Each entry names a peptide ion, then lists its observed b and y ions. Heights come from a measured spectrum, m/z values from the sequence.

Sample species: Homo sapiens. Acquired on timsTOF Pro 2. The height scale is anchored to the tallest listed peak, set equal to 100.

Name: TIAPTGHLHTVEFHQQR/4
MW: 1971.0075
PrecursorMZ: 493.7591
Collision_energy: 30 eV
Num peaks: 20
358.185 96 y5++
422.707 81 y6++
431.236 61 y3+
522.765 62 y8++
568.295 46 y4+
591.294 55 y9++
647.836 53 y10++
678.357 49 b7+
715.363 71 y5+
716.366 66 y11++
744.876 100 y12++
795.400 50 y13++
835.426 34 b15++
844.406 57 y6+
879.445 41 y15++
943.474 44 y7+
1044.522 29 y8+
1128.616 5 b11+
1181.581 23 y9+
1294.665 39 y10+

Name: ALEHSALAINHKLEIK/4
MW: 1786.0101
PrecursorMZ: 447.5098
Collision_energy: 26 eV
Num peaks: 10
260.197 57 y2+
497.806 95 y8++
502.324 42 y4+
538.262 45 b5+
668.901 100 y12++
722.383 37 b7+
737.430 81 y13++
767.477 63 y6+
793.420 71 b8+
881.520 51 y7+

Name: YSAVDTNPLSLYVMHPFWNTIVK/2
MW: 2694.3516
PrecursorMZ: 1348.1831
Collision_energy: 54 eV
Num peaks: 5
536.235 89 b5+
751.326 78 b7+
1004.556 63 y8+
1141.615 100 y9+
1161.579 25 b11+

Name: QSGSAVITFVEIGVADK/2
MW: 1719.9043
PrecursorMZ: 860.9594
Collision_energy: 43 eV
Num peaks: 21
333.177 87 y3+
431.188 66 b5+
432.245 34 y4+
489.267 71 y5+
530.257 44 b6+
602.351 78 y6+
643.341 35 b7+
731.393 70 y7+
744.389 62 b8+
830.462 67 y8+
977.530 100 y9+
990.525 85 b10+
1078.578 83 y10+
1119.568 19 b11+
1191.662 73 y11+
1232.652 32 b12+
1289.674 7 b13+
1290.730 43 y12+
1361.767 36 y13+
1448.800 79 y14+
1505.821 96 y15+

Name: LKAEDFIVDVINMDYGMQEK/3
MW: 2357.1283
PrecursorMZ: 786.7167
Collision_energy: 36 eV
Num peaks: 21
442.266 7 b4+
516.274 48 b9++
535.254 60 y4+
557.293 100 b5+
558.228 84 y9++
565.808 58 b10++
592.276 76 y5+
679.372 98 b12++
704.361 98 b6+
755.339 74 y6+
817.445 36 b7+
870.366 50 y7+
916.514 31 b8+
1001.407 50 y8+
1031.541 93 b9+
1041.997 58 b18++
1115.450 62 y9+
1130.609 43 b10+
1228.534 43 y10+
1243.693 32 b11+
1357.736 16 b12+

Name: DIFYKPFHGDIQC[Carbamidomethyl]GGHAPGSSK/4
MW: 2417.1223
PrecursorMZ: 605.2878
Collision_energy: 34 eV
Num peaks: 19
321.177 55 y3+
376.187 86 b3+
378.198 74 y4+
475.251 41 y5+
479.214 93 y10++
546.288 100 y6+
553.277 74 b9++
610.790 71 b10++
667.332 82 b11++
683.347 88 y7+
685.810 92 y14++
740.369 20 y8+
754.339 76 y15++
764.398 45 b6+
797.390 52 y9+
876.400 96 y17++
957.421 62 y10+
1085.479 19 y11+
1370.612 21 y14+

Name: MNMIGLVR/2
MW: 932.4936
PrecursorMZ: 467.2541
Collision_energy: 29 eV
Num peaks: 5
387.271 62 y3+
444.293 100 y4+
557.377 39 y5+
688.417 50 y6+
802.460 59 y7+

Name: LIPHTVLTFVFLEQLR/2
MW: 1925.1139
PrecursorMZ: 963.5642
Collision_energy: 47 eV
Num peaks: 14
416.262 74 y3+
461.287 41 b4+
545.304 75 y4+
562.335 54 b5+
658.388 59 y5+
661.403 23 b6+
774.487 42 b7+
805.457 65 y6+
875.535 22 b8+
904.525 86 y7+
1051.594 46 y8+
1152.641 65 y9+
1265.725 100 y10+
1268.740 37 b11+

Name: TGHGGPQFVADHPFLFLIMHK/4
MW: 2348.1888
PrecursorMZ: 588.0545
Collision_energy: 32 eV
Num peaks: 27
284.172 56 y2+
296.135 44 b3+
318.148 31 b7++
321.194 62 y5++
391.683 39 b8++
410.178 41 b5+
415.212 49 y3+
507.231 57 b6+
528.296 93 y4+
602.778 35 b12++
635.290 100 b7+
641.380 39 y5+
641.860 23 y10++
724.839 32 b14++
734.892 26 y12++
781.381 46 b15++
782.358 71 b8+
784.426 72 y13++
788.449 27 y6+
854.915 44 b16++
857.961 67 y14++
901.533 11 y7+
911.457 30 b17++
1048.601 22 y8+
1067.490 19 b11+
1145.654 39 y9+
1282.713 23 y10+

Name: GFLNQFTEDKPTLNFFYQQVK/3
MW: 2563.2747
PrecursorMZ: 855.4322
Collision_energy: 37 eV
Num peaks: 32
318.181 29 b3+
374.240 22 y3+
432.224 43 b4+
480.253 32 y7++
502.298 67 y4+
537.274 33 y8++
560.283 31 b5+
593.816 5 y9++
665.362 59 y5+
692.867 42 y11++
707.351 44 b6+
746.378 39 b13++
756.914 38 y12++
803.399 30 b14++
808.399 29 b7+
812.430 76 y6+
814.428 18 y13++
876.933 49 b15++
878.949 45 y14++
929.473 76 y15++
937.441 17 b8+
950.467 27 b16++
959.499 26 y7+
1003.007 100 y16++
1031.999 8 b17++
1052.468 17 b9+
1067.036 34 y17++
1073.542 25 y8+
1124.058 43 y18++
1180.563 12 b10+
1180.600 30 y19++
1186.625 29 y9+

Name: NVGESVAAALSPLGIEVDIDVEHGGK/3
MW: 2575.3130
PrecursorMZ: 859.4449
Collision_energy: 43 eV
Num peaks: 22
400.183 71 b4+
487.215 100 b5+
527.257 64 y5+
586.283 61 b6+
626.326 45 y6+
657.320 30 b7+
728.357 69 b8+
789.412 41 y15++
799.394 90 b9+
832.928 68 y16++
854.437 64 y8+
889.470 77 y17++
912.479 21 b10+
924.989 90 y18++
969.464 55 y9+
996.026 78 y20++
999.511 92 b11+
1068.532 47 y10+
1197.575 41 y11+
1209.647 76 b13+
1367.680 18 y13+
1577.817 59 y15+

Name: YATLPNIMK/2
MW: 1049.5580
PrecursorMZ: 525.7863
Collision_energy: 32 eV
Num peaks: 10
278.153 32 y2+
336.155 36 b3+
391.237 47 y3+
505.280 25 y4+
602.333 100 y5+
715.417 82 y6+
773.419 23 b7+
816.465 61 y7+
887.502 44 y8+
904.460 13 b8+

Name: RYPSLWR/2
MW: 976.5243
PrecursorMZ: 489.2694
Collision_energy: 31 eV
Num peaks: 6
474.282 89 y3+
561.314 97 y4+
617.341 56 b5+
658.367 100 y5+
803.420 13 b6+
821.430 91 y6+

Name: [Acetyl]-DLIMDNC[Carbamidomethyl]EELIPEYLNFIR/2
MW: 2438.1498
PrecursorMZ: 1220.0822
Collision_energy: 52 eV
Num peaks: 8
435.271 50 y3+
549.314 43 y4+
662.398 51 y5+
825.462 42 y6+
1051.557 100 y8+
1164.641 42 y9+
1277.725 37 y10+
1406.768 54 y11+